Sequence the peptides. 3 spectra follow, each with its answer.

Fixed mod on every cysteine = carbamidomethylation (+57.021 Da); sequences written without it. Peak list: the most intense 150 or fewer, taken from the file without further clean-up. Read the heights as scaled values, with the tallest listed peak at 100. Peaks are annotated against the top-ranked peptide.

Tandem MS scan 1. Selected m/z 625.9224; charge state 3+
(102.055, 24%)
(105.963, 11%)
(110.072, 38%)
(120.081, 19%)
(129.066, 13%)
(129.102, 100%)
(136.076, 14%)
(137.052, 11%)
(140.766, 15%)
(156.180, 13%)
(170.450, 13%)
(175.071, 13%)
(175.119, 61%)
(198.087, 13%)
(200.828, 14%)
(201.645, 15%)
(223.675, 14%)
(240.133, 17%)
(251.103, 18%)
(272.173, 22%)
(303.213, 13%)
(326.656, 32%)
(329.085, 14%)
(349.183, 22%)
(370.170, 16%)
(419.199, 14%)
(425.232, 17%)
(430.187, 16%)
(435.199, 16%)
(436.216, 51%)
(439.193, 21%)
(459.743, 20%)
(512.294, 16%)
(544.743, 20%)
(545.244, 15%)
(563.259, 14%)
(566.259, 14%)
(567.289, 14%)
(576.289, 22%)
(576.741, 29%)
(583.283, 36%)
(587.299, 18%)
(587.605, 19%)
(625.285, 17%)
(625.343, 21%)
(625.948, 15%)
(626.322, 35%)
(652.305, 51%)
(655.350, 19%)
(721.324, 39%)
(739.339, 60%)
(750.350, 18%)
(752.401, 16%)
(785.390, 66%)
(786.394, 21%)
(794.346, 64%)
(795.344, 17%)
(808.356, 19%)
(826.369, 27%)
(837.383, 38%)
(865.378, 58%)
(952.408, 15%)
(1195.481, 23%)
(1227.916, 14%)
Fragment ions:
| m/z | ion |
|---|---|
| 794.346 | b7+ |
| 175.119 | y1+ |
| 739.339 | y7-H3PO4+ |
| 865.378 | b8+ |
| 436.216 | y4+ |
| 652.305 | y6-H3PO4+ |
| 837.383 | a8+ |
| 583.283 | y5+ |
| 326.656 | y6-H3PO4++ |
| 826.369 | y8-H3PO4+ |
| 349.183 | y3+ |
| 120.081 | Imm-F |
| 251.103 | a2+ |
| 750.350 | y15-H3PO4++ |
| 795.344 | b7+ isotope |
| 370.170 | y7-H3PO4++ |
| 435.199 | b3+ |
| 952.408 | b9+ |
| 136.076 | Imm-Y |
| 563.259 | b4+ |
| 566.259 | y5-NH3+ |
| 129.066 | int(GA) |
| 175.071 | int(SS) |
Leading candidate: DYRQSSGASSSS[Phospho]FSSSR
Assignment confidence: 0.95
Mods: phosphorylation on S12; Monoisotopic mass: 1874.7432 Da; Error: +1.1 ppm; Matched intensity: 43%; Order not shown by the fragments: D1-R3, S5-G7, S10-S12

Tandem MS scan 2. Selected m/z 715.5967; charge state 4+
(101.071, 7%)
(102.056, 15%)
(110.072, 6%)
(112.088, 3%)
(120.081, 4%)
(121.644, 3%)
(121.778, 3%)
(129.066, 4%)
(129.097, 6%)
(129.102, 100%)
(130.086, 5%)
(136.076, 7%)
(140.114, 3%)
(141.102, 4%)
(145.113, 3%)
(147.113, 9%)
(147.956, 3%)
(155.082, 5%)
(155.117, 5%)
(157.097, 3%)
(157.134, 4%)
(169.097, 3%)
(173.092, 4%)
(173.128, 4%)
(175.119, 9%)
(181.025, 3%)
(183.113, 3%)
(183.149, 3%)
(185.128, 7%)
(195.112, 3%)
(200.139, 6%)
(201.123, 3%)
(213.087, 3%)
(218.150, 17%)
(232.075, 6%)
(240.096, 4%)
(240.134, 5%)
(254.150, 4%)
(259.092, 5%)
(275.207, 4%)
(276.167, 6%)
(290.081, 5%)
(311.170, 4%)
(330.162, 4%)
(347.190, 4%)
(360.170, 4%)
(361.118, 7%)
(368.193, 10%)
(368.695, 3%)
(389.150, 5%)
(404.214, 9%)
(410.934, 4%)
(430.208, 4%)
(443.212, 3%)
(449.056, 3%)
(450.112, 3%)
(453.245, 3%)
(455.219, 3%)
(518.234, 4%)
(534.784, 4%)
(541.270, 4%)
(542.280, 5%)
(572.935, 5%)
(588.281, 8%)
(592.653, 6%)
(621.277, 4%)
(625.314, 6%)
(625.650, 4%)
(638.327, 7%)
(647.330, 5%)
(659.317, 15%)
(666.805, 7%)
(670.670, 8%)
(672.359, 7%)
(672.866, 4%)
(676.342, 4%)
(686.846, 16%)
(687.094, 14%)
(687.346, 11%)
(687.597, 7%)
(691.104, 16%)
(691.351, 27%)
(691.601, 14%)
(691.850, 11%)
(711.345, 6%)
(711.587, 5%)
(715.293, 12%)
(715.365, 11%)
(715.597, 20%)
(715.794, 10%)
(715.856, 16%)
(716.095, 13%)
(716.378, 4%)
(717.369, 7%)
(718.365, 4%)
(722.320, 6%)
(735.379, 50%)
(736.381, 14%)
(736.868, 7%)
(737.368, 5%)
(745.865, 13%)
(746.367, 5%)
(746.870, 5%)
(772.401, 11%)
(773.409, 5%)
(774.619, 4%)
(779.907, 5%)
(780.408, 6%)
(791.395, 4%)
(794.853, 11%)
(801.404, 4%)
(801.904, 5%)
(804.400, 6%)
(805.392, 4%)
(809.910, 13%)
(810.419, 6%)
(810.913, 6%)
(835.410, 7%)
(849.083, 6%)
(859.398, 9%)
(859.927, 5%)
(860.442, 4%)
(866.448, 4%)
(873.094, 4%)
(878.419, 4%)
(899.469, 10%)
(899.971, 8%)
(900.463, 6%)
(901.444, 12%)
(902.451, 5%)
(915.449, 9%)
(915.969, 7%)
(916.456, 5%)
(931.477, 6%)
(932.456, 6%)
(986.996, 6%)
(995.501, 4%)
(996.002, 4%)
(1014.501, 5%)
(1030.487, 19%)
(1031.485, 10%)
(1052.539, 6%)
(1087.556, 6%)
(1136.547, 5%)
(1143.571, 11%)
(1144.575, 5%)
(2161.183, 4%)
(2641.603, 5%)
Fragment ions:
| m/z | ion |
|---|---|
| 129.102 | y1-H2O+ |
| 735.379 | y7+ |
| 691.351 | p-H3PO4++++ isotope |
| 715.597 | p++++ |
| 1030.487 | b9+ |
| 218.150 | y2+ |
| 715.856 | p++++ isotope |
| 691.104 | p-H3PO4++++ |
| 659.317 | b6+ |
| 102.056 | Imm-E |
| 736.381 | y7+ isotope |
| 691.601 | p-H3PO4++++ 2nd isotope |
| 716.095 | p++++ 2nd isotope |
| 745.865 | y14-H3PO4++ |
| 809.910 | y15-H3PO4++ |
| 901.444 | b8+ |
| 772.401 | b7+ |
| 1143.571 | b10+ |
| 691.850 | p-H3PO4++++ 3rd isotope |
| 794.853 | y14++ |
| 368.193 | y7++ |
| 1031.485 | b9+ isotope |
| 147.113 | y1+ |
| 404.214 | y4+ |
| 588.281 | b5+ |
| 361.118 | int(ACE) |
| 717.369 | y7-H2O+ |
| 101.071 | Imm-Q |
| 638.327 | y6+ |
| 810.913 | y15-H3PO4++ 2nd isotope |
| 110.072 | Imm-H |
| 200.139 | b2+ |
| 932.456 | y9-H3PO4+ |
| 804.400 | y8-H3PO4+ |
| 711.345 | p-NH3++++ |
| 1087.556 | y20-H3PO4++ |
| 810.419 | y15-H3PO4++ isotope |
| 1144.575 | b10+ isotope |
| 746.367 | y14-H3PO4++ isotope |
| 1136.547 | y20++ |
| 130.086 | y1-NH3+ |
| 746.870 | y14-H3PO4++ 2nd isotope |
| 773.409 | b7+ isotope |
| 902.451 | b8+ isotope |
| 572.935 | y15+++ |
| 389.150 | int(CEV) |
| 711.587 | p-NH3++++ isotope |
| 718.365 | y7-H2O+ isotope |
| 995.501 | y18-H3PO4++ |
| 805.392 | y8-H3PO4+ isotope |
| 866.448 | y16-H3PO4++ |
| 541.270 | y5+ |
| 330.162 | b6++ |
| 360.170 | b3+ |
| 996.002 | y18-H3PO4++ isotope |
| 518.234 | int(PPHGE) |
| 347.190 | y3+ |
| 443.212 | int(ALEE) |
| 201.123 | y2-NH3+ |
| 368.695 | y7++ isotope |
| 183.113 | b2-NH3+ |
Leading candidate: KACEVALEEIKAETEKQS[Phospho]PPHGEAK
Assignment confidence: 0.95
Mods: phosphorylation on S18; Monoisotopic mass: 2858.3521 Da; Error: +1.9 ppm; Matched intensity: 58%; Order not shown by the fragments: K1-A2, E4-V5, A12-S18

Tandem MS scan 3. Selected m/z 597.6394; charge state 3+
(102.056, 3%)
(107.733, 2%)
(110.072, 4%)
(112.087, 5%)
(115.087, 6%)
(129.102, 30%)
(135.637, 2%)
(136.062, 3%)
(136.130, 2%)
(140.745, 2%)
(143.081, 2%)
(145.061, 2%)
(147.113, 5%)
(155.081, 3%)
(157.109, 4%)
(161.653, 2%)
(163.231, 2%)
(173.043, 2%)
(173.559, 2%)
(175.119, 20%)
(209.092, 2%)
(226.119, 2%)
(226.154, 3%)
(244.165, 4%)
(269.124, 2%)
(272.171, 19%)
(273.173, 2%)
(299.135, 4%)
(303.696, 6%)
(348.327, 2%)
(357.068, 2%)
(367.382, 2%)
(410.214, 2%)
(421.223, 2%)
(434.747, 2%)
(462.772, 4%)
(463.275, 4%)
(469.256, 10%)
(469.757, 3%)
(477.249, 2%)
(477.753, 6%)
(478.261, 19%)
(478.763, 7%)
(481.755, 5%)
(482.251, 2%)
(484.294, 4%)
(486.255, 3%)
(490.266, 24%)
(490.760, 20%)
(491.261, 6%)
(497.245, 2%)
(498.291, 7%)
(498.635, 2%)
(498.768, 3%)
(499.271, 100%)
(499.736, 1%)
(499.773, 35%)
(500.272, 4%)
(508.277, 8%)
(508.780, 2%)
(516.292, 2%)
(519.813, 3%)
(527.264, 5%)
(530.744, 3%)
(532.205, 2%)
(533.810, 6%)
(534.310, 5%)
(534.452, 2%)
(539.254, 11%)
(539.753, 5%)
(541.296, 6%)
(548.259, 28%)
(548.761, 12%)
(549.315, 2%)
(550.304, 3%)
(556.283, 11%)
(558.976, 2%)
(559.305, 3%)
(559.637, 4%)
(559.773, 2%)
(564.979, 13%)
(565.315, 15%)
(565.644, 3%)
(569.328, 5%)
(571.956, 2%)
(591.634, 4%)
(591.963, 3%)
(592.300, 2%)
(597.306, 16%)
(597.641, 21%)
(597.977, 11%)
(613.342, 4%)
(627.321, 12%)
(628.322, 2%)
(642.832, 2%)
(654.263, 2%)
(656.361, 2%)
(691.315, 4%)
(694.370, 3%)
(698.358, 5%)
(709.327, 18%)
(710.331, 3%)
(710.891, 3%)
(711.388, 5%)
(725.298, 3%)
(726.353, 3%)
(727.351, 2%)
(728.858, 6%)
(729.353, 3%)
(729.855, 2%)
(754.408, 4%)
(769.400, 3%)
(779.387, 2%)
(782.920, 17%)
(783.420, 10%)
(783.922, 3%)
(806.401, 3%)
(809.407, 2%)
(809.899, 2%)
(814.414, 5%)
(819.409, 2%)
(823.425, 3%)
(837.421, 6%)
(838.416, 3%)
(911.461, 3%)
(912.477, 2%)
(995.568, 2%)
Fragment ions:
| m/z | ion |
|---|---|
| 597.641 | p+++ |
| 175.119 | y1+ |
| 272.171 | y2+ |
| 782.920 | y18-H3PO4++ |
| 565.315 | p-H3PO4+++ isotope |
| 564.979 | p-H3PO4+++ |
| 627.321 | y7-H3PO4+ |
| 556.283 | y6-H3PO4+ |
| 597.977 | p+++ isotope |
| 783.420 | y18-H3PO4++ isotope |
| 498.291 | b11++ |
| 115.087 | int(AA-CO) |
| 533.810 | b12++ |
| 698.358 | y8-H3PO4+ |
| 534.310 | b12++ isotope |
| 569.328 | b13++ |
| 711.388 | b17-H3PO4++ |
| 112.087 | Imm-R-NH3 |
| 157.109 | y1-H2O+ |
| 591.634 | p-H2O+++ |
| 462.772 | b10++ |
| 754.408 | y17-H3PO4++ |
| 463.275 | b10++ isotope |
| 911.461 | y11-H3PO4+ |
| 769.400 | y9-H3PO4+ |
| 783.922 | y18-H3PO4++ 2nd isotope |
| 725.298 | y7+ |
| 591.963 | p-H2O+++ isotope |
| 565.644 | p-H3PO4+++ 2nd isotope |
| 710.891 | y16-H3PO4++ |
| 273.173 | y2+ isotope |
| 995.568 | b11+ |
| 654.263 | y6+ |
| 143.081 | int(AA) |
| 628.322 | y7-H3PO4+ isotope |
| 912.477 | y11-H3PO4+ isotope |
| 592.300 | p-H2O+++ 2nd isotope |
| 145.061 | int(GS) |
Leading candidate: KGSGKRPAAAAAAGSAS[Phospho]PR
Assignment confidence: 0.85
Other contenders: KGSGKRPAAAAAAGS[Phospho]ASPR (prob. 0.10)
Mods: phosphorylation on S17; Monoisotopic mass: 1789.8948 Da; Error: +0.9 ppm; Matched intensity: 31%; Order not shown by the fragments: K1-A10, G14-S17

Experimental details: Sampled organism(s): Homo sapiens. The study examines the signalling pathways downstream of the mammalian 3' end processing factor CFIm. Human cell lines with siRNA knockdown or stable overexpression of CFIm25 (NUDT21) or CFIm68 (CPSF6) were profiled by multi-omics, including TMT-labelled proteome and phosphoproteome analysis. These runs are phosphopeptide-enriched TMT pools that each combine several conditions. Data were collected on Q Exactive HF.